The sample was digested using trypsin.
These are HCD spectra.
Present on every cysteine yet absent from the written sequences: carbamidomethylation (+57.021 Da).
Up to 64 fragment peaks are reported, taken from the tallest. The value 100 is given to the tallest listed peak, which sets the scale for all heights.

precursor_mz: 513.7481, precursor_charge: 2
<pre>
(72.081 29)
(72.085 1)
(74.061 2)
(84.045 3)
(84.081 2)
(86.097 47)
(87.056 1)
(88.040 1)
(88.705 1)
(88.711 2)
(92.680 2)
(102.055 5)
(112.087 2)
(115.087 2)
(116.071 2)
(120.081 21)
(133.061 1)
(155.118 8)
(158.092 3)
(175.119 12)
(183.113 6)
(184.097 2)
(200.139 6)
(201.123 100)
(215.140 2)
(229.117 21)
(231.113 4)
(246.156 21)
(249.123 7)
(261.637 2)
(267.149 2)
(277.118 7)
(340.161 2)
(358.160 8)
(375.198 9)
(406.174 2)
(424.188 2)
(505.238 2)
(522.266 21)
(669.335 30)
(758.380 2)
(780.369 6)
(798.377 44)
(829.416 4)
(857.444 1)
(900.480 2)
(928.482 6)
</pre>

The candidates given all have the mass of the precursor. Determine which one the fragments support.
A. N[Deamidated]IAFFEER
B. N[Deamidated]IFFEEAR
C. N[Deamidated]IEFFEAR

Answer: C

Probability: 98%
Labelled peaks:
175.119: y1
246.156: y2
375.198: y3
522.266: y4
261.637: y4++
669.335: y5
798.377: y6
229.117: b2
358.160: b3
158.092: y1-NH3
780.369: y6-H2O
88.040: a1
201.123: a2
249.123: EF-CO internal
277.118: EF internal
406.174: EFF-H2O internal
424.188: EFF internal
84.045: immonium E-H2O
86.097: immonium L/I
102.055: immonium E
112.087: immonium R-NH3
120.081: immonium F